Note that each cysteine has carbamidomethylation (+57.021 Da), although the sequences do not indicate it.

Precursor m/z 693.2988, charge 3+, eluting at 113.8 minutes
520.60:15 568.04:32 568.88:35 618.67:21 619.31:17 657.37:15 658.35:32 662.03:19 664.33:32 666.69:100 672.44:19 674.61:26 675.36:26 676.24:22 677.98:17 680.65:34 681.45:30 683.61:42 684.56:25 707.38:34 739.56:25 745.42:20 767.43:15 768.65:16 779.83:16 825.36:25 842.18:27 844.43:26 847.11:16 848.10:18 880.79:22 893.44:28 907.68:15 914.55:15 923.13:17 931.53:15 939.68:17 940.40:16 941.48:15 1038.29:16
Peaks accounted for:
y6: 707.38
y7: 893.44
b10: 1038.29
b16++: 923.13
b6 or y11++: 664.33
Top candidate: AQEFGMSSAEFWDQETSK
Probability correct: 0.90
Theoretical neutral mass: 2076.8735 Da
Precursor error: +0.5 ppm
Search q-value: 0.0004
Residues whose order the peaks leave open: A1-E10, D13-T16, S17-K18

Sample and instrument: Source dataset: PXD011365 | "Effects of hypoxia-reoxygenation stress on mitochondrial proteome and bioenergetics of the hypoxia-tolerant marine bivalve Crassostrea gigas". The sample originates from Magallana gigas. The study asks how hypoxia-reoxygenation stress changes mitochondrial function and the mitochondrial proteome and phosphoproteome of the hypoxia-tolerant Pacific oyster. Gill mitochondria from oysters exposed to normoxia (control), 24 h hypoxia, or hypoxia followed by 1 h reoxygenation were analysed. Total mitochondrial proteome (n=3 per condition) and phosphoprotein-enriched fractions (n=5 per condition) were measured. Experimental condition: material: gill mitochondria; extract: phosphoprotein-enriched mitochondrial proteins. The proteins had been digested by trypsin. Fragment ions were generated by CID. Low-resolution MS/MS; allow 0.5 m/z on fragment masses.